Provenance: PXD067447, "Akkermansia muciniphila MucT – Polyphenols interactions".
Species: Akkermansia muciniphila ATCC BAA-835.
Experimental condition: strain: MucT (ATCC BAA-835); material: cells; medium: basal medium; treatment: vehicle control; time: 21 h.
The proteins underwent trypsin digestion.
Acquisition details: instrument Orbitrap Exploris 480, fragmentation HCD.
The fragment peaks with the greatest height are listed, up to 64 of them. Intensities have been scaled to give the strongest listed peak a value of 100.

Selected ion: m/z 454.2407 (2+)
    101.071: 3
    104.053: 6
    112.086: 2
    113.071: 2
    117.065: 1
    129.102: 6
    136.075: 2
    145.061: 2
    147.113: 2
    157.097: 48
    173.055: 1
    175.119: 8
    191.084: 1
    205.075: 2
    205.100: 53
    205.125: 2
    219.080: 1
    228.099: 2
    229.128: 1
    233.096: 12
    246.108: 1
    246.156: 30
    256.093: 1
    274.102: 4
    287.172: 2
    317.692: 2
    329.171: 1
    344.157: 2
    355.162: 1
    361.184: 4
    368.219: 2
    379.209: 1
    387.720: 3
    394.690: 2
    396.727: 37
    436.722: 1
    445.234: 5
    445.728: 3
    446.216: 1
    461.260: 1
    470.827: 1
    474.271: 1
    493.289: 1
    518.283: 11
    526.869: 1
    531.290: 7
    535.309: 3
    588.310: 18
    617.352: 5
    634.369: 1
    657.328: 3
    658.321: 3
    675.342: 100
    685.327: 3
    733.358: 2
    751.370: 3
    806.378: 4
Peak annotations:
175.119,y1 +R
535.309,y4 +GFR
634.369,y5 +V
317.692,y5 2+
368.219,y6 2+ +T
396.727,y7 2+ +G
173.055,b2 +DG
274.102,b3 +T
733.358,b7
461.260,y3-NH3
518.283,y4-NH3
617.352,y5-NH3
387.720,y7-H2O 2+
256.093,b3-H2O
355.162,b4-H2O
145.061,a2
246.108,a3
445.234,parent-H2O 2+
445.728,parent-NH3 2+
112.086,imm R-NH3
Putative peptide: DGTVGFRR (98%)
Elemental formula: C38H62N14O12
Calculated monoisotopic mass: 906.4672 Da
Precursor error: -0.3 ppm
Intensity explained: 22%
Backbone bonds with an ion: 5 of 7
Protein's organism: Akkermansia muciniphila
Order not fixed by the main ion series: G5-R7
Probable second peptide in the scan: TMSGGIDAR, charge 2, m/z 454.22; its peaks: b2 233.096, y2 246.156, y3 361.184, y5 531.290, y6 588.310, y7 675.342, y8 806.378